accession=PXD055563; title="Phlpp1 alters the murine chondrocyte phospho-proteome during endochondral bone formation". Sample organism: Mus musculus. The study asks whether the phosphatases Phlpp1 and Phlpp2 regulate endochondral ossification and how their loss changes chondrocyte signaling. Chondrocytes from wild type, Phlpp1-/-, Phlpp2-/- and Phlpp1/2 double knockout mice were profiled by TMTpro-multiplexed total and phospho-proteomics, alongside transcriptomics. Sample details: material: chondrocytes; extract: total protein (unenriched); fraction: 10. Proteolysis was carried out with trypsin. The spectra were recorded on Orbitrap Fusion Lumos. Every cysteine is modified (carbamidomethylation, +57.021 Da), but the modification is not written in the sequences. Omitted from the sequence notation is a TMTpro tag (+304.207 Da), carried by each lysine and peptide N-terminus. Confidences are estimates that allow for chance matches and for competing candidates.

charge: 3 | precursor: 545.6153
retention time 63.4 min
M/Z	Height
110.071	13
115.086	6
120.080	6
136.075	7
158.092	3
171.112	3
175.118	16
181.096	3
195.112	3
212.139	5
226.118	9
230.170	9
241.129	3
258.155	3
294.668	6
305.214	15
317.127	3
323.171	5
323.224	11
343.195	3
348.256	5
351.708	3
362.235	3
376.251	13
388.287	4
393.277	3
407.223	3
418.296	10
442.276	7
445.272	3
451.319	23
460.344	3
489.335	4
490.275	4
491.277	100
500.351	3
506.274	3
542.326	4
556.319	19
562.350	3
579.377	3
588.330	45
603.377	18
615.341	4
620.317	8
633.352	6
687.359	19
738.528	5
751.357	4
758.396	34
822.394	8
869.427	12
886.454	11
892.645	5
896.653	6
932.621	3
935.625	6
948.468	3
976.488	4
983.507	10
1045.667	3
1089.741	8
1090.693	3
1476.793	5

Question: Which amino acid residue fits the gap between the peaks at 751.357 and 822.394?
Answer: Taking the difference yields 71.037, in agreement with alanine (A), residue mass 71.037.

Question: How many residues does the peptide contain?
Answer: 12 amino acid residues.

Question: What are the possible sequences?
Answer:
* ADPPQAMNALM(+15.99)R (prob. 0.95)

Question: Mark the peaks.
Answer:
175.118,y1
506.274,y4
620.317,y5
751.357,y6
822.394,y7
376.251,b1
491.277,b2
588.330,b3
158.092,y1-NH3
258.155,y2-CH4SO
442.276,y4-CH4SO
556.319,y5-CH4SO
687.359,y6-CH4SO
758.396,y7-CH4SO
886.454,y8-CH4SO
983.507,y9-CH4SO
348.256,a1
317.127,int(AMN)
323.171,int(PPQ)
305.214,whole tag

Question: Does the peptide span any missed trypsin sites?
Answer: There are none.

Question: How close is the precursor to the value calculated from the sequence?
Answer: The calculated m/z comes out at 545.6153, for an error of 0.0 ppm.

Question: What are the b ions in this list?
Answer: b1, b2 and b3.